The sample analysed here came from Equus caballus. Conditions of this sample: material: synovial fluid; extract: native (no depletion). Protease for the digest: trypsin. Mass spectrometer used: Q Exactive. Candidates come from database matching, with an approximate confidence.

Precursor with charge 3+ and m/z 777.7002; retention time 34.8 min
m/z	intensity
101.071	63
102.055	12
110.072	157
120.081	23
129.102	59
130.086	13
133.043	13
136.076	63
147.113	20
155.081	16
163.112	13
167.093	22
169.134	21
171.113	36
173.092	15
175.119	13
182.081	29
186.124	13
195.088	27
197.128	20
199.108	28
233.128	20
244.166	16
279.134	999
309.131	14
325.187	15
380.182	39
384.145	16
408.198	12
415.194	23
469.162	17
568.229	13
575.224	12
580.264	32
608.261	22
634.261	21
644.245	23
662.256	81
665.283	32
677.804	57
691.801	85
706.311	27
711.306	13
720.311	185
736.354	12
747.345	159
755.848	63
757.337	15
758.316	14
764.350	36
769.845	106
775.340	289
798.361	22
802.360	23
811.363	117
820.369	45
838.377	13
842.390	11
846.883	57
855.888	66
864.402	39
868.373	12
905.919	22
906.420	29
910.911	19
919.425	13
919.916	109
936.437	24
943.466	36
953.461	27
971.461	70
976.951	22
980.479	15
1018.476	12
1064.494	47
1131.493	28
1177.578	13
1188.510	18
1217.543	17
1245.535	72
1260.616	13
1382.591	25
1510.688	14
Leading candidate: REEC(+57.02)SIPVC(+57.02)GGHGVTAQLTPY (prob. 99%)
Molecular formula: C98H155N29O33S2; Calculated monoisotopic mass: 2330.0784 Da; Matched intensity: 79%; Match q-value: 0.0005; Protein match: Prothrombin (F2, F7BFJ1); Precursor neutral mass: 2330.079 Da; Termini: one end was not made by the enzyme; Order taken from the database: R1-E3, P7-V8
Fragment ions:
279.134	y2
775.340	b6
720.311	b13²⁺
747.345	a6
110.072	Imm-H
811.363	b15-H2O²⁺
919.916	b17²⁺
769.845	b14²⁺
691.801	b12²⁺
662.256	b5
1245.535	b11
971.461	b8
855.888	b16²⁺
136.076	Imm-Y
101.071	Imm-Q
846.883	b16-H2O²⁺
820.369	b15²⁺
380.182	y3
171.113	internal-TP-CO
943.466	a8
182.081	y1
1131.493	b9
199.108	internal-TP
195.088	internal-GH
1382.591	b12
644.245	b5-H2O
415.194	b3
608.261	internal-PVC(+57.02)GGH
167.093	internal-GH-CO
634.261	a5
169.134	internal-PV-CO
197.128	internal-PV
910.911	b17-H2O²⁺
1188.510	b10
1217.543	a11
155.081	internal-TA-H2O
173.092	internal-TA
757.337	b6-H2O
309.131	internal-GGHG
758.316	b6-NH3
711.306	b13-H2O²⁺
133.043	Imm-C(cam)
102.055	Imm-E
1018.476	b19-NH3²⁺
575.224	b4